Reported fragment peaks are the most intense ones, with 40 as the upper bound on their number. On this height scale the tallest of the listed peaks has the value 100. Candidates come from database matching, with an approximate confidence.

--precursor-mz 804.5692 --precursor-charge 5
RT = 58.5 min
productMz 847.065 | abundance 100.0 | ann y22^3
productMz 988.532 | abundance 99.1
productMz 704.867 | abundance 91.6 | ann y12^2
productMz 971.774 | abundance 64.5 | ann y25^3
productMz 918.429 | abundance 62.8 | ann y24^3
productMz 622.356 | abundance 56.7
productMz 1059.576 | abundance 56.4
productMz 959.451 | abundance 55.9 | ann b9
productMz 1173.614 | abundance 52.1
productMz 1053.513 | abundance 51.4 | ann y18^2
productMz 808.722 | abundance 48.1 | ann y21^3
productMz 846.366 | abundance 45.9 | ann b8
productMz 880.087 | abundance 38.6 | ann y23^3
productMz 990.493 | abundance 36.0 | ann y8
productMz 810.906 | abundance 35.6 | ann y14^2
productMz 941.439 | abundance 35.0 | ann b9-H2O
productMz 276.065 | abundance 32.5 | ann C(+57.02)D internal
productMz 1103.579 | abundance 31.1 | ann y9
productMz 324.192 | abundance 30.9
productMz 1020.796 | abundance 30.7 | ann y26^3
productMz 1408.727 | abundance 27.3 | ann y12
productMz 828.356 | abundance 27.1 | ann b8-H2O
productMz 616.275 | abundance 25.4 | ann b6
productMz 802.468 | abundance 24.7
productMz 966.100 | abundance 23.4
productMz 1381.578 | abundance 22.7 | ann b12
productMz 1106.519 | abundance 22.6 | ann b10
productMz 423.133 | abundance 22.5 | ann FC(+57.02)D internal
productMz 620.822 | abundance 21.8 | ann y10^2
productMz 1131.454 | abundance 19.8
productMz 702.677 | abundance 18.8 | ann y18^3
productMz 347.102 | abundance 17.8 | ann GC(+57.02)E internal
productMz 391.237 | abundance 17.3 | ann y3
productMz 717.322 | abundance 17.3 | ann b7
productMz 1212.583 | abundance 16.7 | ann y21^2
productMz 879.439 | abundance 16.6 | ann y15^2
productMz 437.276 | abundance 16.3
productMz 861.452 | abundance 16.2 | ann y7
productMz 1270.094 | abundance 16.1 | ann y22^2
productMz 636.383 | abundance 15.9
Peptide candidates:
1) GLGC(+57.02)EVTELFC(+57.02)DVDGNFPNHHPDPAHIENLQDLMK (confidence 0.99)
PTMs: carbamidomethylation on C4 and carbamidomethylation on C11; Chemical formula: C173H260N48O57S3; Mass error: +0.3 ppm; Explained intensity: 73%; Bond coverage: 18 of 34; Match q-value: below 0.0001; Observed mass: 4017.810 Da; Order not fixed by the main ion series: G1-V6, G15-F17, P18-H20, P22-D23, P24-A25, N29-D32, L33-K35

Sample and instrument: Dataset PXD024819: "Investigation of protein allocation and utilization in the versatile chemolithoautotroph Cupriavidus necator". The sample was obtained from Cupriavidus necator H16. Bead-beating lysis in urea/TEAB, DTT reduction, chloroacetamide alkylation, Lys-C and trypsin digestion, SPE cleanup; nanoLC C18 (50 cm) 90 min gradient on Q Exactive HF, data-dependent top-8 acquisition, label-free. The sample: strain: H16 (DSM 428); genome: GCA_000009285.2; material: whole cells; setting: chemostat steady state; medium: minimal medium, ammonium limitation (fructose carbon source); dilution rate: 0.25 per hour. Digestion protease: trypsin. Measured on Q Exactive HF (HCD).